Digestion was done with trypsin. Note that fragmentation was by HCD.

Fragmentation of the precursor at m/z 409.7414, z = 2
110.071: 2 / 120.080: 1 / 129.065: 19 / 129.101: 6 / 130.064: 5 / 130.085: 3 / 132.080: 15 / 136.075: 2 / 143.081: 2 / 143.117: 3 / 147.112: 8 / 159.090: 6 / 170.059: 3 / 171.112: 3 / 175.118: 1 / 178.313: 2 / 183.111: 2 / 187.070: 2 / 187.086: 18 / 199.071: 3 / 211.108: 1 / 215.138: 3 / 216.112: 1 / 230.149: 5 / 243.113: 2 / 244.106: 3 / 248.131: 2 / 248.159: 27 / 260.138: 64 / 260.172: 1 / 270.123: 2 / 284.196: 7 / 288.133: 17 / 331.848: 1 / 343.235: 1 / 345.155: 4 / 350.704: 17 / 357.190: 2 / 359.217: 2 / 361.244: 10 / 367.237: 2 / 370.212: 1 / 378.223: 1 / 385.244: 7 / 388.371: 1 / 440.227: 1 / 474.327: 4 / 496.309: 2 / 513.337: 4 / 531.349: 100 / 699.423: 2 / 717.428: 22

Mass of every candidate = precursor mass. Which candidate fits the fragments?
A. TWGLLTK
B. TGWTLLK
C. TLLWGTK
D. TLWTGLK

The answer is A, TWGLLTK.

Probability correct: 99%
Fragment annotation: 129.10 (y(1)-H2O), 130.09 (y(1)-NH3), 143.12 (internal-GL-CO), 147.11 (y(1)), 159.09 (Imm-W), 171.11 (internal-GL), 215.14 (internal-LT), 216.11 (internal-WG-CO), 230.15 (y(2)-H2O), 244.11 (internal-WG), 248.16 (y(2)), 260.14 (a(2)), 270.12 (b(2)-H2O), 284.20 (internal-GLL), 288.13 (b(2)), 343.24 (y(3)-H2O), 345.16 (b(3)), 350.70 (y(6)-NH3²⁺), 357.19 (internal-WGL), 359.22 (y(6)²⁺), 361.24 (y(3)), 385.24 (internal-GLLT), 440.23 (b(4)-H2O), 474.33 (y(4)), 513.34 (y(5)-H2O), 531.35 (y(5)), 699.42 (y(6)-H2O), 717.43 (y(6))